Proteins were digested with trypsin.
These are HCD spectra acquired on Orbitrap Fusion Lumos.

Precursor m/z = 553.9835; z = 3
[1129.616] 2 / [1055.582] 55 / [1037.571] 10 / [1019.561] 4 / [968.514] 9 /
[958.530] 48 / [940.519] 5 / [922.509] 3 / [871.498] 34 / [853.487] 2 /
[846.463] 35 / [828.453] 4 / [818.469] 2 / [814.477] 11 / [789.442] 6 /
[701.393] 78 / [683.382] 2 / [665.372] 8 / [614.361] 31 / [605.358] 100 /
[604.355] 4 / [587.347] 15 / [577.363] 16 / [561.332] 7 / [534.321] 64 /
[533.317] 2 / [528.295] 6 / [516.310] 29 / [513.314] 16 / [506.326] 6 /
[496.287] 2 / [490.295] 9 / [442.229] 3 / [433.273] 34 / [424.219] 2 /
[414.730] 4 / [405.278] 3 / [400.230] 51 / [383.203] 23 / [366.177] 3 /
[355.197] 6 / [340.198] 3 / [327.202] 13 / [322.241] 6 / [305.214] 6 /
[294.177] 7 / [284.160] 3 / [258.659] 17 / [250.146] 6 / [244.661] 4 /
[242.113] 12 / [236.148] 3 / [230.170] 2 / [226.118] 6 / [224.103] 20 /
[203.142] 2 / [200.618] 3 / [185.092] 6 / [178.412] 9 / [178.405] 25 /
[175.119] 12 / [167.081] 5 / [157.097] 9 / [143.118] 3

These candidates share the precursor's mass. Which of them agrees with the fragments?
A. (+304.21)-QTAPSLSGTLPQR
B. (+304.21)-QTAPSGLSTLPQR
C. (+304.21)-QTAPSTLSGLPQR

B fits best. b and y ion matches: 13 for A, 16 for B and 12 for C.

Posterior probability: 0.99
Fragment matches: 157.097 [internal PS-CO]; 167.081 [internal PS-H2O]; 175.119 [y1+]; 185.092 [internal PS]; 200.618 [y3++]; 224.103 [internal PSG-H2O]; 226.118 [internal PQ]; 242.113 [internal PSG]; 305.214 [cleaved tag]; 355.197 [internal PSGL]; 383.203 [y3-NH3+]; 400.230 [y3+]; 405.278 [a1+]; 433.273 [b1+]; 442.229 [internal PSGLS]; 496.287 [y4-NH3+]; 506.326 [a2+]; 513.314 [y4+]; 516.310 [b2-H2O+]; 528.295 [y10++]; 534.321 [b2+]; 577.363 [a3+]; 587.347 [b3-H2O+]; 605.358 [b3+]; 614.361 [y5+]; 683.382 [y6-H2O+]; 701.393 [y6+]; 789.442 [b5+]; 814.477 [y7+]; 818.469 [a6+]; 828.453 [b6-H2O+]; 846.463 [b6+]; 853.487 [y8-H2O+]; 871.498 [y8+]; 940.519 [y9-H2O+]; 958.530 [y9+]; 1037.571 [y10-H2O+]; 1055.582 [y10+]; 1129.616 [b9-H2O+]